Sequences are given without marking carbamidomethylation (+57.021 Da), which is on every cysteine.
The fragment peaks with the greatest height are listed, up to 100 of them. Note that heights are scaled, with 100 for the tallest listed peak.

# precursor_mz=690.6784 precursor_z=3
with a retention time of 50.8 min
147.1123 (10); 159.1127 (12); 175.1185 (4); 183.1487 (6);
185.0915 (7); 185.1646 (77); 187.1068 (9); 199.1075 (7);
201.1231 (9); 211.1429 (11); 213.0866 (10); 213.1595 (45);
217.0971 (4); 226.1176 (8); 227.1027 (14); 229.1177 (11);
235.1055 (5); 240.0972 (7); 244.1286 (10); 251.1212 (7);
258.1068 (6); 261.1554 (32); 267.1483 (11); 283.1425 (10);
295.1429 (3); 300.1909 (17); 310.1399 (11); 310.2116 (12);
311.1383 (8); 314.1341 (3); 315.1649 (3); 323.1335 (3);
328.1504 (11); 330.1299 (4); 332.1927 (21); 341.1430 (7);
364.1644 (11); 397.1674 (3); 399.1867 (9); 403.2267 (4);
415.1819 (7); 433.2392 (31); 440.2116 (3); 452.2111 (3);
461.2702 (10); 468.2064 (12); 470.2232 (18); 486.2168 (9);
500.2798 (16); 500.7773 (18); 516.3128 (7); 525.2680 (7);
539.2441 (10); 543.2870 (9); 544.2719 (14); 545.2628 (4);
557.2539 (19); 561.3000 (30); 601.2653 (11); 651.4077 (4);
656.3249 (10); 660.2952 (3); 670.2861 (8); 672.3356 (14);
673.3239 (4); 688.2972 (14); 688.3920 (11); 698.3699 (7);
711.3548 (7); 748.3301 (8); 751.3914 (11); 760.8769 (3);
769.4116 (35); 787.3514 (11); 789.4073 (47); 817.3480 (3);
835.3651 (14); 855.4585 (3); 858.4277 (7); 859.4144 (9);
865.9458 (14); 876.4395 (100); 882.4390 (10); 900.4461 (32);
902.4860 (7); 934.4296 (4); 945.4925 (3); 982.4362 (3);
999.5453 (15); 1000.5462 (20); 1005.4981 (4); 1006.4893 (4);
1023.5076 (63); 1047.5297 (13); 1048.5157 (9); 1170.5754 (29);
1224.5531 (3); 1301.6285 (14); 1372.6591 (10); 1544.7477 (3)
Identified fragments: 147.1123 y1, 261.1554 y2, 332.1927 y3, 433.2392 y4, 561.3000 y5, 789.4073 y7, 876.4395 y8, 1023.5076 y9, 1170.5754 y10, 1301.6285 y11, 1372.6591 y12, 1544.7477 y14, 213.1595 b2, 300.1909 b3, 698.3699 b7, 769.4116 b8, 900.4461 b9, 244.1286 y2-NH3, 315.1649 y3-NH3, 543.2870 y5-H2O, 544.2719 y5-NH3, 672.3356 y6-H2O, 858.4277 y8-H2O, 859.4144 y8-NH3, 1005.4981 y9-H2O, 1006.4893 y9-NH3, 751.3914 b8-H2O, 882.4390 b9-H2O, 185.1646 a2, 159.1127 internal SV-CO, 185.0915 internal SP, 187.1068 internal SV, 199.1075 internal PE-CO, 201.1231 internal IS, 217.0971 internal FS-H2O, 227.1027 internal PE, 229.1177 internal VE, 235.1055 internal FS, 240.0972 internal EQ-H2O, 258.1068 internal EQ, 267.1483 internal FF-CO, 295.1429 internal FF, 310.1399 internal PET-H2O, 314.1341 internal SPE, 328.1504 internal PET, 399.1867 internal PETA, 415.1819 internal SPET, 470.2232 internal PETAA, 601.2653 internal PETAAM
Likeliest peptide: VISPETAAMFFSVEQTANK [high, 99%]
Theoretical neutral mass: 2069.0139 Da
Precursor mass error: -0.3 ppm
Intensity explained: 68%
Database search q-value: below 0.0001
Order not fixed by the main ion series: V1-I2, P4-E5, T6-A7, V13-E14

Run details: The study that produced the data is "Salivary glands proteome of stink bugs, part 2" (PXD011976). The sample was obtained from Nezara viridula. Sample details: material: salivary glands; sex and stage: mature female; extract: soluble protein extract, trypsin digest. The proteins had been digested by trypsin. Data acquired on Q Exactive Plus.